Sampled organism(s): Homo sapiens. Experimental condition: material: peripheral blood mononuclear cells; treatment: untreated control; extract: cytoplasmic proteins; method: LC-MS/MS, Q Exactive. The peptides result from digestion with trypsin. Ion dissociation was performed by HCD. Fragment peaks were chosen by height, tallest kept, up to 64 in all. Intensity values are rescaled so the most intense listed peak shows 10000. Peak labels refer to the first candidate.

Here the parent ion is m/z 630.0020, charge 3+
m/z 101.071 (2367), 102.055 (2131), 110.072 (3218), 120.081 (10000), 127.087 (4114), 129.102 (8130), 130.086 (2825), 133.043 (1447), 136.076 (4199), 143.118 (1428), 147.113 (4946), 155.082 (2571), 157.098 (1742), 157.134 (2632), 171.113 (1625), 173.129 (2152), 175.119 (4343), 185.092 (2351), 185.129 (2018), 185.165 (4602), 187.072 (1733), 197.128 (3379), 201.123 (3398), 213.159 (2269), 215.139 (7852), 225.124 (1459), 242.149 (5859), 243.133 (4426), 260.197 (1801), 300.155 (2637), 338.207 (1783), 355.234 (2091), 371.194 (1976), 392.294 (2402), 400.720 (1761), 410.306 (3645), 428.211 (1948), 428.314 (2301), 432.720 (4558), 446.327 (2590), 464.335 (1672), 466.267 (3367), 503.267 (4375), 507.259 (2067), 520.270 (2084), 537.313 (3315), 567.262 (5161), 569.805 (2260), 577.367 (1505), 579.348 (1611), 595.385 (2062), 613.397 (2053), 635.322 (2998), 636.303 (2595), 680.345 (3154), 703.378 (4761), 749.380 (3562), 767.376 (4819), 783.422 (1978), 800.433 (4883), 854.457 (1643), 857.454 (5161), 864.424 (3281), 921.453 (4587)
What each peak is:
mz,ion
147.11,y1
260.20,y2
567.26,y4
680.35,y5
767.38,y6
864.42,y7
432.72,y7^2
921.45,y8
243.13,b2
783.42,b7
854.46,b8
129.10,y1-18
130.09,y1-17
703.38,y6-64
800.43,y7-64
400.72,y7-64^2
857.45,y8-64
225.12,b2-18
338.21,b3-18
466.27,b4-18
579.35,b5-18
102.06,a1
215.14,a2
242.15,internal ALG
300.16,internal LAD
355.23,internal LLQ
371.19,internal LADA
428.21,internal QLAD
101.07,Imm-Q
133.04,Imm-C(cam)
Candidate sequences:
- ELLQLADALGPSIC(cam)M(ox)LK: almost certain
Mods: carbamidomethylation on C14 and oxidation on M15 | Chemical formula: C82H142N20O26S2 | Calculated monoisotopic mass: 1886.9846 Da | Share of listed intensity explained: 51% | Bond coverage: 10 of 16 | Protein match: Uridine 5'-monophosphate synthase (UMPS, P11172) | Taxon: Homo sapiens